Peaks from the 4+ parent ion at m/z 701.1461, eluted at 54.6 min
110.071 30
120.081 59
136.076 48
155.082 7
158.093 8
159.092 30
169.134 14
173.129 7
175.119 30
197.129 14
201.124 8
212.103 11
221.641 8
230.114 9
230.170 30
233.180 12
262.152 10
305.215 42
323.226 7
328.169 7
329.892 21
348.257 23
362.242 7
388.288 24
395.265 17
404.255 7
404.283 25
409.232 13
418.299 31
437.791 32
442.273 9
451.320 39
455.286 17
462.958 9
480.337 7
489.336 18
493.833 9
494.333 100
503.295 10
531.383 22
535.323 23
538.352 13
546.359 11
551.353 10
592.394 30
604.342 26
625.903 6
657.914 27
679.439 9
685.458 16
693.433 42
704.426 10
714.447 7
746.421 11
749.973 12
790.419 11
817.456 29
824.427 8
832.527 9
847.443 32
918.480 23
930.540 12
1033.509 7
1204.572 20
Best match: [+304.2071]-HK[+304.2071]IPVMALVGNDAGWTQISR
Confidence: 0.99
Explained intensity: 53%
Cleavages seen: 17 of 19
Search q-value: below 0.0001
Protein match: 2-hydroxyacyl-CoA lyase 2 (ILVBL, A1L0T0)
Residues: 537-556
Precursor neutral mass: 2800.555 Da
Order taken from the database: G10-N11, Q17-I18
Interpreted peaks: 175.119: y1+ | 262.152: y2+ | 503.295: y4+ | 604.342: y5+ | 790.419: y6+ | 847.443: y7+ | 918.480: y8+ | 1033.509: y9+ | 1204.572: y11+ | 442.273: b1+ | 221.641: b1++ | 437.791: b2++ | 494.333: b3++ | 329.892: b3+++ | 362.242: b4+++ | 592.394: b5++ | 395.265: b5+++ | 657.914: b6++ | 693.433: b7++ | 749.973: b8++ | 158.093: y1-NH3+ | 169.134: int PV-CO | 173.129: int IS-CO | 197.129: int PV | 201.124: int IS | 212.103: int TQ-H2O | 230.114: int TQ | 328.169: int PVM | 110.071: immonium H | 159.092: immonium W | 305.215: intact tag

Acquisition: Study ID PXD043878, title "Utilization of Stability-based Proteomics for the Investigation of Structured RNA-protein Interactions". Sampled organism(s): Homo sapiens. Conditions of this sample: strain: LNCaP; material: nuclear lysate. Enzymatic digestion was performed using trypsin. Instrument: Orbitrap Exploris 480 (fragmentation by HCD).